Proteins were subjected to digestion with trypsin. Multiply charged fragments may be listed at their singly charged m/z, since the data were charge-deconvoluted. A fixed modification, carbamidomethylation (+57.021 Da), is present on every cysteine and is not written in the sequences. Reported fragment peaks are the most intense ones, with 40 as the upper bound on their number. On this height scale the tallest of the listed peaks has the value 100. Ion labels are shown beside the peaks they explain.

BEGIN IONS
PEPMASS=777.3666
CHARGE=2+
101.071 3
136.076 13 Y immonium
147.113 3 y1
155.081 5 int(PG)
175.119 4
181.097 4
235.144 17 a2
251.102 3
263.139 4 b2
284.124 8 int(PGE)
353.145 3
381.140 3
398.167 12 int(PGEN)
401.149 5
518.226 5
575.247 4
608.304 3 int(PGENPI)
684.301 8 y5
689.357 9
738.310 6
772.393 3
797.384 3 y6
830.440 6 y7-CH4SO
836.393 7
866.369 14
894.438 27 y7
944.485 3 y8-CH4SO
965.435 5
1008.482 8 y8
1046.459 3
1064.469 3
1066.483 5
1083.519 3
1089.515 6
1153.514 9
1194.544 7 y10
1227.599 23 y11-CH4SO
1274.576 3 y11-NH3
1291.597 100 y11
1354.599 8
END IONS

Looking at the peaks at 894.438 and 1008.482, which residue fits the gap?
The step is 114.044; asparagine (N) has residue mass 114.043 and matches it.

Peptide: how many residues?
Residues: 13.

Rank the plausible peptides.
#1 YVPGENPIFM(+15.99)NEK | 0.99